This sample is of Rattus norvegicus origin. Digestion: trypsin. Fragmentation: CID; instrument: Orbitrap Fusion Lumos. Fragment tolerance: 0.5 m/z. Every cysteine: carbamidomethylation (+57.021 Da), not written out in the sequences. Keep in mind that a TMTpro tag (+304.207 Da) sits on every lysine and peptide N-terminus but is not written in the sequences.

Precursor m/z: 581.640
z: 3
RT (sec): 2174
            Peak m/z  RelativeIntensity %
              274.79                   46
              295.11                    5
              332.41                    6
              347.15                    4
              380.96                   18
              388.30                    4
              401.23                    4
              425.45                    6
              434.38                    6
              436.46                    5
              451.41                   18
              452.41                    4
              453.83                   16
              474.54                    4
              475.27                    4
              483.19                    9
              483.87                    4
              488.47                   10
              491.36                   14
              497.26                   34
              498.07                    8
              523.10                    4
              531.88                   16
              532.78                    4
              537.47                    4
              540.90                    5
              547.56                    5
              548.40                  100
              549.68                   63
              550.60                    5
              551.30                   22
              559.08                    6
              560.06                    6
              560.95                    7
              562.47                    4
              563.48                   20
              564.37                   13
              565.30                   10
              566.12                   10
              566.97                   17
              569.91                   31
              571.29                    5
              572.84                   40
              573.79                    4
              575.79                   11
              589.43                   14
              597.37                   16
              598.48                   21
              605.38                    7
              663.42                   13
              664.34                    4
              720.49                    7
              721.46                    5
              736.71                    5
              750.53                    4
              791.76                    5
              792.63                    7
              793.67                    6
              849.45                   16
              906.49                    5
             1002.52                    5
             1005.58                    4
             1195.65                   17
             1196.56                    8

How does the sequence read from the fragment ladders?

The neutral mass is 1741.898 Da for the 3+ precursor at m/z 581.640.

y series read C-terminus first; origin at water plus a proton (19.018):
y1 451.41: +432.39 = K(+304.21)
y2 548.40: +96.99 = P
y3 663.42: +115.02 = D
y4 750.53: +87.11 = S
Delta (MH+ - last y): 992.38 = a gap, left open

b series, read from the N-terminus, starting from a proton (1.007):
b ion 491.36: +490.35 = a gap, perhaps W, or A + D, or E + G, or S + V, after taking off the terminal +304.21
b ion 605.38: +114.02 = N
b ion 720.49: +115.11 = D
b ion 849.45: +128.96 = E
b ion 906.49: +57.04 = G
b ion 1195.65: +289.16 = a gap, perhaps C(+57.02) + E
From the end of the b ladder to the whole peptide (MH+, less water): 529.24 = a gap, perhaps K(+304.21) + P

The complement of y 750.53 lies 86.89 from b 906.49: S

Together the steps give [490.35]NDEGSSDPK, with each open stretch written as its mass.

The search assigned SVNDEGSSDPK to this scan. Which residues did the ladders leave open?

490.35 = [+304.2071]-SV (calculated 490.308)
The whole peptide comes to 1741.898 Da, against 1741.898 measured.

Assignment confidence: almost certain, 99%
Labelled peaks:
* 451.41 = y1
* 548.40 = y2
* 274.79 = y2++
* 663.42 = y3
* 750.53 = y4
* 569.91 = y8++
* 491.36 = b2
* 605.38 = b3
* 720.49 = b4
* 849.45 = b5
* 425.45 = b5++
* 906.49 = b6
* 453.83 = b6++
* 497.26 = b7++
* 540.90 = b8++
* 1195.65 = b9
* 598.48 = b9++
* 434.38 = y1-NH3
* 1005.58 = y7-H2O
* 488.47 = b7-H2O++
* 531.88 = b8-H2O++
* 589.43 = b9-H2O++
* 575.79 = p-H2O+++
* 452.41 = y1 isotope
* 664.34 = y3 isotope
* 1196.56 = b9 isotope